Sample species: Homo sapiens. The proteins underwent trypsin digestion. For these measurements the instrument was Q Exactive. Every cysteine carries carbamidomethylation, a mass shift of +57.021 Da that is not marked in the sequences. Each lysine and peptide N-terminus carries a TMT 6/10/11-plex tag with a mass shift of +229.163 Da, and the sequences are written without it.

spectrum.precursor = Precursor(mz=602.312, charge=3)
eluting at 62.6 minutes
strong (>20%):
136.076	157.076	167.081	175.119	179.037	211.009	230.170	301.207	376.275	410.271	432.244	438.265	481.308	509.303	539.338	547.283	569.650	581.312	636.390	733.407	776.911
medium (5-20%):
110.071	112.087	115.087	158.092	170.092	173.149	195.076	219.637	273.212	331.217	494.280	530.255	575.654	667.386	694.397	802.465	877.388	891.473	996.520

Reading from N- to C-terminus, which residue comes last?
Arginine, i.e. R.

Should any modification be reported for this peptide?
Yes. Reportable: phosphorylation on S6.

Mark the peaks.
175.119 [y1+ +R], 547.283 [y5+], 331.217 [b1+ +T], 494.280 [b2+ +Y], 581.312 [b3+ +S], 694.397 [b4+ +L], 158.092 [y1-NH3+], 530.255 [y5-NH3+], 733.407 [b5-H2O+], 891.473 [b7-H3PO4+], 569.650 [p-H3PO4+++], 112.087 [R-NH3 immonium], 136.076 [Y immonium], 230.170 [intact tag]

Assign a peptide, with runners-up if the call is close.
TYSLGS(ph)ALRPSTSR
Conf.: 0.98

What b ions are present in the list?
b1, b2, b3 and b4.

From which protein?
Vimentin (VIM, P08670), residues 37 to 50.

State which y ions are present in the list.
y1 and y5.

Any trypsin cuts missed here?
Missed cleavages: none.